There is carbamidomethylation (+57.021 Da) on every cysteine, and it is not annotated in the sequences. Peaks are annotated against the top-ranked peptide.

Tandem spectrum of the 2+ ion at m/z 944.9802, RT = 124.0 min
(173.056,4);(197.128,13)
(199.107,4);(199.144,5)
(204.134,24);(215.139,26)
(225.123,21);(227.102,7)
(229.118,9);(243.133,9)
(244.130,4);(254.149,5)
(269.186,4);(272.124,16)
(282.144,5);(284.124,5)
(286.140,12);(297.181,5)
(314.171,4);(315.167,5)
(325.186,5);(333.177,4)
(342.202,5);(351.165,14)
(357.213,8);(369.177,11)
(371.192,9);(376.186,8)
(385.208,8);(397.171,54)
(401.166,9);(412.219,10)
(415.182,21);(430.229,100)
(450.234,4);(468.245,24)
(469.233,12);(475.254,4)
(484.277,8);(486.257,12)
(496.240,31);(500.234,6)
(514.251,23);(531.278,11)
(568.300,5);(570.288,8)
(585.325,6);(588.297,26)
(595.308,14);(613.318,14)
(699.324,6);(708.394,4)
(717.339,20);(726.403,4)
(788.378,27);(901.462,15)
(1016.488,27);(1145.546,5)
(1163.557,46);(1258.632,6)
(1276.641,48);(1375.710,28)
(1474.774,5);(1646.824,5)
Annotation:
| m/z | ion |
|---|---|
| 204.134 | y2 +GK |
| 333.177 | y3 +E |
| 430.229 | y4 +P |
| 531.278 | y5 +T |
| 588.297 | y6 +G |
| 717.339 | y7 +E |
| 788.378 | y8 +A |
| 901.462 | y9 +I |
| 1016.488 | y10 +D |
| 1163.557 | y11 +F |
| 1276.641 | y12 +L |
| 1375.710 | y13 +V |
| 1474.774 | y14 +V |
| 1646.824 | y16 +GD |
| 243.133 | b2 +EL |
| 415.182 | b4 +GD |
| 514.251 | b5 +V |
| 613.318 | b6 +V |
| 726.403 | b7 +L |
| 315.167 | y3-H2O |
| 412.219 | y4-H2O |
| 570.288 | y6-H2O |
| 699.324 | y7-H2O |
| 500.234 | y10-NH3^2 |
| 1145.546 | y11-H2O |
| 1258.632 | y12-H2O |
| 225.123 | b2-H2O |
| 282.144 | b3-H2O |
| 397.171 | b4-H2O |
| 496.240 | b5-H2O |
| 595.308 | b6-H2O |
| 708.394 | b7-H2O |
| 215.139 | a2 |
| 486.257 | a5 |
| 585.325 | a6 |
| 173.056 | internal GD |
| 199.107 | internal TP |
| 199.144 | internal VV |
| 227.102 | internal PE |
| 229.118 | internal DI |
| 272.124 | internal GDV |
| 284.124 | internal PEG |
| 286.140 | internal LGD |
| 314.171 | internal DVV |
| 371.192 | internal GDVV |
| 376.186 | internal LFD |
| 385.208 | internal LGDV |
| 475.254 | internal VLFD |
Top hit: ELGDVVLFDIAEGTPEGK [near certain]
Elemental formula: C84H133N19O30
Precursor mass error: -0.4 ppm
Share of listed intensity explained: 85%
Protein: Malate dehydrogenase (mdh, Q5LXE1)
Residues: 26-43
Protein's organism: Ruegeria pomeroyi
Observed mass: 1887.946 Da

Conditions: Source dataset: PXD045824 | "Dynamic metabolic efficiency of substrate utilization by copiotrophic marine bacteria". The study's record names Alteromonas macleodii and Ruegeria pomeroyi DSS-3. Sample conditions: strain: DSS-3; material: cells; medium: acetate. Cleavage enzyme: trypsin. Tandem mass spectra were obtained on Orbitrap Fusion.